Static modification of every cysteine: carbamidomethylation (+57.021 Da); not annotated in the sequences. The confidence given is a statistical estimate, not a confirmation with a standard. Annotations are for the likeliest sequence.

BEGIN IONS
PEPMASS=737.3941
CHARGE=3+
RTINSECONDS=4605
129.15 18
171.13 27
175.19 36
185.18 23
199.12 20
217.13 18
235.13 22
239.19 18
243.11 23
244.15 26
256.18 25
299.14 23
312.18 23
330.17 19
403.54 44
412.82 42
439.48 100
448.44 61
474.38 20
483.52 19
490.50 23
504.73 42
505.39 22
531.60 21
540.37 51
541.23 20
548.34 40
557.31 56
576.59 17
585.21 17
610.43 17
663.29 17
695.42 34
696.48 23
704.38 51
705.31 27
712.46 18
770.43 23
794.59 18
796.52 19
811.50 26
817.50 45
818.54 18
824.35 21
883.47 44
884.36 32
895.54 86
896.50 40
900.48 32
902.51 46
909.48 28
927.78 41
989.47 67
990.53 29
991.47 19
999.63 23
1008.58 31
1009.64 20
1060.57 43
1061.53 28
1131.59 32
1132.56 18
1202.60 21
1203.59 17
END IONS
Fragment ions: 175.19 [y1], 312.18 [y2], 557.31 [y5], 704.38 [y6], 817.50 [y7], 989.47 [y9], 1060.57 [y10], 1131.59 [y11], 1202.60 [y12], 256.18 [b2], 610.43 [b5], 824.35 [b7], 412.82 [b7^2], 895.54 [b8], 448.44 [b8^2], 1008.58 [b9], 504.73 [b9^2], 540.37 [b10^2], 239.19 [b2-NH3], 796.52 [a7], 705.31 [y6+i], 818.54 [y7+i], 896.50 [b8+i], 990.53 [y9+i], 1009.64 [b9+i], 1061.53 [y10+i], 1132.56 [y11+i], 1203.59 [y12+i]
Suggested sequence: VRPEQLTALAAAGDLFGTSHR 99%
Theoretical neutral mass: 2209.1604 Da
Intensity explained: 50%
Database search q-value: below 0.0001
From protein: Phosphoserine aminotransferase (serC, A0R429)
Measured neutral mass: 2209.160 Da
Residues whose order the peaks leave open: V1-R2, P3-Q5, L6-T7, G13-D14, G17-S19

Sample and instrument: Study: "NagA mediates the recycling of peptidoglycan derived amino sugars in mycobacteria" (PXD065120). Sample: Mycolicibacterium smegmatis. Cells grown in 7H9 to OD600 0.8, lysed by lysozyme, bead-beating and sonication; proteins run briefly on SDS-PAGE, in-gel trypsin digestion; nanoLC on Orbitrap Fusion, HCD, label-free. Recorded for this sample: material: whole cells; medium: Middlebrook 7H9; time: mid-exponential phase (OD600 0.8); genotype: wild type. Proteins were proteolysed with trypsin. For these measurements the instrument was Orbitrap Fusion. Fragment tolerance: 0.5 m/z.